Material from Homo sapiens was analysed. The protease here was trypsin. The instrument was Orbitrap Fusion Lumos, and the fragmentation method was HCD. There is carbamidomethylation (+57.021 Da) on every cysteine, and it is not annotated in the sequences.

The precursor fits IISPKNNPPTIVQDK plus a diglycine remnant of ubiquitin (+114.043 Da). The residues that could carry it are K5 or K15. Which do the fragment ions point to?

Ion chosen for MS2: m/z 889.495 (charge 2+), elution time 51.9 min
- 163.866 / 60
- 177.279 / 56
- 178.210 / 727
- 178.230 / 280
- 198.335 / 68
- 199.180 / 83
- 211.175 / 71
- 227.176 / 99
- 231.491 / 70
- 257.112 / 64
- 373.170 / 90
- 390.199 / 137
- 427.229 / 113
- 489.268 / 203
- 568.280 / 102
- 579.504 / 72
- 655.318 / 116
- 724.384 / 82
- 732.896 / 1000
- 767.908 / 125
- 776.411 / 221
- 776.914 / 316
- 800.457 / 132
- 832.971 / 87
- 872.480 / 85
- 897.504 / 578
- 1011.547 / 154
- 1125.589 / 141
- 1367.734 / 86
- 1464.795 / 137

K5, not K15, is consistent with y3+ at 390.199, y4+ at 489.268 and y8+ at 897.504. The modified site is K5, giving IISPK[GG]NNPPTIVQDK.

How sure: very strong, 99%
Fragment annotation:
y3+	390.20
y4+	489.27
y7+	800.46
y8+	897.50
y9+	1011.55
y10+	1125.59
y11+	1367.73
y12+	1464.80
y12++	732.90
y13++	776.41
b2+	227.18
y3-NH3+	373.17
y12-NH3++	724.38
a2+	199.18
internal SPK[GG]	427.23
internal PK[GG]NN	568.28
y13++ iso1	776.91